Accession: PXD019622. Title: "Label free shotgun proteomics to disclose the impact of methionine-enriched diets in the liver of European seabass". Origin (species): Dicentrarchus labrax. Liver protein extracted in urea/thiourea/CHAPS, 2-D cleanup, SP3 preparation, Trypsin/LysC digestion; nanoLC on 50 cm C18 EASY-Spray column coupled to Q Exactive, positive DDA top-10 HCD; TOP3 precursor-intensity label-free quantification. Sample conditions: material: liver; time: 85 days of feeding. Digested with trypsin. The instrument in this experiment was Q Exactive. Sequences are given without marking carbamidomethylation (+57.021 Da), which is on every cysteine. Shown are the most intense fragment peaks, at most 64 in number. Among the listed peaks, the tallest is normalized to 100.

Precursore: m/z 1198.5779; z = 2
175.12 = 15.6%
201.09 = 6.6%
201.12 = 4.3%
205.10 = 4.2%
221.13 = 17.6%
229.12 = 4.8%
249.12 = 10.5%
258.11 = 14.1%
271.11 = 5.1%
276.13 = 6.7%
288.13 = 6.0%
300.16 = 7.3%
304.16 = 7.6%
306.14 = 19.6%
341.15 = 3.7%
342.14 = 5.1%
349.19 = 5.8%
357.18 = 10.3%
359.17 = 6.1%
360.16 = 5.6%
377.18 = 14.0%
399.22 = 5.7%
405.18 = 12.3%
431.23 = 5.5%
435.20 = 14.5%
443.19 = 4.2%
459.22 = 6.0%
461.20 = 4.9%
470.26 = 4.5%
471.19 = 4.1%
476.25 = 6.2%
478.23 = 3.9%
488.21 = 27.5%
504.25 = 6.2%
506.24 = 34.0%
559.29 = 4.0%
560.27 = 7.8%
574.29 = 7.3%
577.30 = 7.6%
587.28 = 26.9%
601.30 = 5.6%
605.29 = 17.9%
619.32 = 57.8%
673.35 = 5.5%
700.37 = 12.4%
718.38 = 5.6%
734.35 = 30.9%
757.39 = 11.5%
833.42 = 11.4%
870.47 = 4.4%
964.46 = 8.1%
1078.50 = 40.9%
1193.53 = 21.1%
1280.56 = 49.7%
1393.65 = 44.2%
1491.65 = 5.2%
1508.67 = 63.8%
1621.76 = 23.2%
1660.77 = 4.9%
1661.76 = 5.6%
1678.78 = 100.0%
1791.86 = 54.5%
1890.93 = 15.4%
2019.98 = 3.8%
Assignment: TFGAEVLGLDLSDNMVDIAMER
Posterior probability: 0.99
Elemental formula: C102H166N26O36S2 | Calculated mass: 2395.1399 Da | Bonds covered: 19 of 21 | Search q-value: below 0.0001 | Protein match: phosphoethanolamine N-methyltransferase (pmt, A0A8C4GPJ6) | Taxon: Dicentrarchus labrax
What each peak is: 175.12 [y1]; 201.09 [internal-AE]; 201.12 [internal-LS]; 205.10 [internal-FG]; 221.13 [a2]; 229.12 [internal-EV]; 249.12 [b2]; 258.11 [internal-GAE]; 276.13 [internal-FGA]; 288.13 [b3-H2O]; 300.16 [internal-AEV]; 304.16 [y2]; 306.14 [b3]; 349.19 [a4]; 357.18 [internal-GAEV]; 359.17 [b4-H2O]; 377.18 [b4]; 399.22 [internal-EVLG]; 405.18 [internal-FGAE]; 435.20 [y3]; 488.21 [b5-H2O]; 506.24 [y4]; 577.30 [a6]; 587.28 [b6-H2O]; 605.29 [b6]; 619.32 [y5]; 700.37 [b7-H2O]; 718.38 [b7]; 734.35 [y6]; 757.39 [b8-H2O]; 833.42 [y7]; 870.47 [b9-H2O]; 964.46 [y8]; 1078.50 [y9]; 1193.53 [y10]; 1280.56 [y11]; 1393.65 [y12]; 1491.65 [y13-NH3]; 1508.67 [y13]; 1621.76 [y14]; 1660.77 [y15-H2O]; 1661.76 [y15-NH3]; 1678.78 [y15]; 1791.86 [y16]; 1890.93 [b18]; 2019.98 [y18]